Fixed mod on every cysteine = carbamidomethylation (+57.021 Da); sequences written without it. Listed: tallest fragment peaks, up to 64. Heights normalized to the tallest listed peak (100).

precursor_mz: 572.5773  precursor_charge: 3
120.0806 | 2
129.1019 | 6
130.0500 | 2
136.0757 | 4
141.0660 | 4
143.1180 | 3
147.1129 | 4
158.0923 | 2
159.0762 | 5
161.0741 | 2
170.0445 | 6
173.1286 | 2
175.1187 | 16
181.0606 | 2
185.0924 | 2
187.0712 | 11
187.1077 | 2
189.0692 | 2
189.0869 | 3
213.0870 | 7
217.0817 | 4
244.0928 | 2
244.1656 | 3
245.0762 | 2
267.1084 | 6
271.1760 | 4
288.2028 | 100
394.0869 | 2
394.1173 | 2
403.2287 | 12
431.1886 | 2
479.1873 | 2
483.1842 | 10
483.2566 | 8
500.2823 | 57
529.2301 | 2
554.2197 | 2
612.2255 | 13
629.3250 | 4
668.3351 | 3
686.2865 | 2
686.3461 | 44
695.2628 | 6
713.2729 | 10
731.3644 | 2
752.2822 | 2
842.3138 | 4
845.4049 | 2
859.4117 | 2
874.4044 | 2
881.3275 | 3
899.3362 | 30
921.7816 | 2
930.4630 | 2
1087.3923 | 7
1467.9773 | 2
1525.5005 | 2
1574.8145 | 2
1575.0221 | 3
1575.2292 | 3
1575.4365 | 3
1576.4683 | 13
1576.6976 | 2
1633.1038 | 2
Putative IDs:
  SEEHETEGMGEPDLR [99%]
Modifications: none | Calculated monoisotopic mass: 1714.7104 Da | Share of listed intensity explained: 78% | Bond coverage: 12 of 14 | Precursor neutral mass: 1714.710 Da | Order not shown by the fragments: S1-E2, E3-H4
Explained peaks:
120.0806 | 2 <?>
129.1019 | 6 <?>
130.0500 | 2 <?>
136.0757 | 4 <?>
141.0660 | 4 <?>
143.1180 | 3 <?>
147.1129 | 4 <?>
158.0923 | 2 <y1-NH3>
159.0762 | 5 <int. EG-CO>
161.0741 | 2 <int. GM-CO>
170.0445 | 6 <?>
173.1286 | 2 <?>
175.1187 | 16 <y1>
181.0606 | 2 <?>
185.0924 | 2 <int. PD-CO>
187.0712 | 11 <int. EG>
187.1077 | 2 <?>
189.0692 | 2 <int. GM>
189.0869 | 3 <a2>
213.0870 | 7 <int. PD>
217.0817 | 4 <b2>
244.0928 | 2 <?>
244.1656 | 3 <?>
245.0762 | 2 <?>
267.1084 | 6 <int. EH>
271.1760 | 4 <y2-NH3>
288.2028 | 100 <y2>
394.0869 | 2 <?>
394.1173 | 2 <?>
403.2287 | 12 <y3>
431.1886 | 2 <?>
479.1873 | 2 <?>
483.1842 | 10 <b4>
483.2566 | 8 <y4-NH3>
500.2823 | 57 <y4>
529.2301 | 2 <?>
554.2197 | 2 <?>
612.2255 | 13 <b5>
629.3250 | 4 <y5>
668.3351 | 3 <y6-H2O>
686.2865 | 2 <?>
686.3461 | 44 <y6>
695.2628 | 6 <b6-H2O>
713.2729 | 10 <b6>
731.3644 | 2 <?>
752.2822 | 2 <?>
842.3138 | 4 <b7>
845.4049 | 2 <?>
859.4117 | 2 <?>
874.4044 | 2 <y8>
881.3275 | 3 <b8-H2O>
899.3362 | 30 <b8>
921.7816 | 2 <?>
930.4630 | 2 <?>
1087.3923 | 7 <b10>
1467.9773 | 2 <?>
1525.5005 | 2 <?>
1574.8145 | 2 <?>
1575.0221 | 3 <?>
1575.2292 | 3 <?>
1575.4365 | 3 <?>
1576.4683 | 13 <?>
1576.6976 | 2 <?>
1633.1038 | 2 <?>

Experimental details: The sample originates from Schistosoma mansoni. Sample conditions: material: esophageal fragment; time: adult, 45 days after mouse infection. Digestion of the proteins employed trypsin.